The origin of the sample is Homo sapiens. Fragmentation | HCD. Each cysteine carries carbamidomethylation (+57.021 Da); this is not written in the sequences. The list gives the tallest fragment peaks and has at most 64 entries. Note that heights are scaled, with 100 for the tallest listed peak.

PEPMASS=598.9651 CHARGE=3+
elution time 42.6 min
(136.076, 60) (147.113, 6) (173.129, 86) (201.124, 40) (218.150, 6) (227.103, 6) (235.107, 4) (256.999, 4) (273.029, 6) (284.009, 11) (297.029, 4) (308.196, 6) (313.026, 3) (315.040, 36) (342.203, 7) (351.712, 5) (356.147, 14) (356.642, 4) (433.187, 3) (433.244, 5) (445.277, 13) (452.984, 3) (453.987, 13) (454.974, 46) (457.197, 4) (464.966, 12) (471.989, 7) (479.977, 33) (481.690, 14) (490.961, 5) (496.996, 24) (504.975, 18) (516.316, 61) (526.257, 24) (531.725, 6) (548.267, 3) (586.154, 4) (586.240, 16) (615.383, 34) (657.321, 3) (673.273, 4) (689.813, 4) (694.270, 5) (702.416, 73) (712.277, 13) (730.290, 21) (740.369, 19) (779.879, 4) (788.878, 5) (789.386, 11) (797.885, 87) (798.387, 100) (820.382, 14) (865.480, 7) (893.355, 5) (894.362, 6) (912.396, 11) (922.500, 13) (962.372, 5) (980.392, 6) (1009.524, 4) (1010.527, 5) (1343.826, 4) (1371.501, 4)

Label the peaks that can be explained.
y(1) +K 147.113, y(2) +A 218.150, y(4) +NL 445.277, y(5) +A 516.316, y(6) +V 615.383, y(6)++ 308.196, y(7) +S 702.416, y(7)++ 351.712, y(8) +Y 865.480, y(8)++ 433.244, y(9) +G 922.500, y(10) +S 1009.524, y(15)++ 797.885, b(2) +SI 201.124, y(15)-H2O++ 788.878, b(9)-H2O 912.396, a(2) 173.129, int PE 227.103, int PEE 356.147, int PEET 457.197, int PEETE 586.240, int PEETES 673.273, imm. Y 136.076, y(15)++ iso1 798.387, y(10) iso1 1010.527

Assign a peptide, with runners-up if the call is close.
{"SIPEETESGYSVANLAK": 0.99}

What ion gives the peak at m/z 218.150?
m/z 218.150 is assigned as y(2), that is, the last 2 residues (AK), charge 1+.

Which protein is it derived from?
Protocadherin beta-5 (PCDHB5, Q9Y5E4), residues 34 to 50.

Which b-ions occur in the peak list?
b2.